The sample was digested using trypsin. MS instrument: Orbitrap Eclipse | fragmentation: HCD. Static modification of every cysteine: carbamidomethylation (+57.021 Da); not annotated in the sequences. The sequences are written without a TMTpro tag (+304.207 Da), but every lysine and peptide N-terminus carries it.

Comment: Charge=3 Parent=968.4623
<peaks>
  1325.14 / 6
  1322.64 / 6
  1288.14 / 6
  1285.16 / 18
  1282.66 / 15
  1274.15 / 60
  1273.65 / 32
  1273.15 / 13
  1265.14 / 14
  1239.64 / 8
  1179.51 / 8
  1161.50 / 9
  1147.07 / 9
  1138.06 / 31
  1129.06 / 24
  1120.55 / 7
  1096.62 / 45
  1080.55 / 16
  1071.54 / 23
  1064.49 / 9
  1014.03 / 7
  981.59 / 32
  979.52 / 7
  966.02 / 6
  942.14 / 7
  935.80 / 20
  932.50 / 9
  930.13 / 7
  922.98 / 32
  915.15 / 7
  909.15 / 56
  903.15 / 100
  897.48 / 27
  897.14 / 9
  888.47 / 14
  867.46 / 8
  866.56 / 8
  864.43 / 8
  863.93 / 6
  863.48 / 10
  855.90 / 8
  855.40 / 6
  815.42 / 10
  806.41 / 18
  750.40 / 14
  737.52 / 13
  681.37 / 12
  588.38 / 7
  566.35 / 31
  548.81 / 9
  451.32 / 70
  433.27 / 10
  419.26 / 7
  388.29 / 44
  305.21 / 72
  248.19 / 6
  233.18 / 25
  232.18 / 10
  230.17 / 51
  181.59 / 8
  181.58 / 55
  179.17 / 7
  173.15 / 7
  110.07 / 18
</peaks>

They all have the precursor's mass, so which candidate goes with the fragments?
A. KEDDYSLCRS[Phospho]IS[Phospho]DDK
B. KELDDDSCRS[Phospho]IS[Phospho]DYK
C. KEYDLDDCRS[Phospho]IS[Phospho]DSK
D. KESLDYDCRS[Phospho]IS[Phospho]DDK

A
Matched b and y ions: 9 for A, 3 for B, 3 for C and 6 for D.

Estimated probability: 98%
Assignments: 305.21 whole tag, 451.32 y1, 548.81 b4^2, 566.35 y2, 681.37 y3, 737.52 b1, 750.40 y4-98, 855.40 y11-98^2, 855.90 y11-98^2 M+1, 863.48 y5-98, 866.56 b2, 888.47 b9^2, 922.98 b10-98^2, 935.80 prec-98^3, 979.52 b11-98^2, 981.59 b3, 1096.62 b4